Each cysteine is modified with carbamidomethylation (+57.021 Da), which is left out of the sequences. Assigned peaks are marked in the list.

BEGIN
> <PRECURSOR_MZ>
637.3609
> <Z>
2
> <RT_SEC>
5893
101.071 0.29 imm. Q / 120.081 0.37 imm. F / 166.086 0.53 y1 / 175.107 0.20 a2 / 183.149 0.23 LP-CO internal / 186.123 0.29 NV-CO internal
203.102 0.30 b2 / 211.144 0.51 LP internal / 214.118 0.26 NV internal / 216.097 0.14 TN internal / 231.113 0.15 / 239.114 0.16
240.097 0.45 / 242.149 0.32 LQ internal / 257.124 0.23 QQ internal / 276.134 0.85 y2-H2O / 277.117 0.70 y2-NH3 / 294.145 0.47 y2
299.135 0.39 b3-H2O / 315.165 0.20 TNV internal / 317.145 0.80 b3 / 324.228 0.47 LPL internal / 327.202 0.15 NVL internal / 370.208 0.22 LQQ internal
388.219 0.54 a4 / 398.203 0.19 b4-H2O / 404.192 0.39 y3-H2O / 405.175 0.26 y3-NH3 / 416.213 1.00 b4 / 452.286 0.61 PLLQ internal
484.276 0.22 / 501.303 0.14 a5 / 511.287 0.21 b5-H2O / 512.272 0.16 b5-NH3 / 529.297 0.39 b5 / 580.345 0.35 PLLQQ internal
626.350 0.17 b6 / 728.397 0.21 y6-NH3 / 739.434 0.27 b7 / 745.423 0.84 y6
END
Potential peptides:
#1 TTNVLPLLQQF, 0.99
PTMs: none
Formula: C59H96N14O17
Cleavages seen: 8 of 10
Protein: Glycogenin-1 (GYG1, P46976)
Measured neutral mass: 1272.707 Da
Residues whose order the peaks leave open: L8-Q9

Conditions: Biological source: Homo sapiens. Sample conditions: material: prefrontal cortex, sarkosyl-insoluble filament extract; clinical group: FTLD-TDP type C; extract: sarkosyl-insoluble, chymotrypsin digest; fraction: 1. The digest was prepared with chymotrypsin. Run on Q Exactive Plus, fragmented with HCD.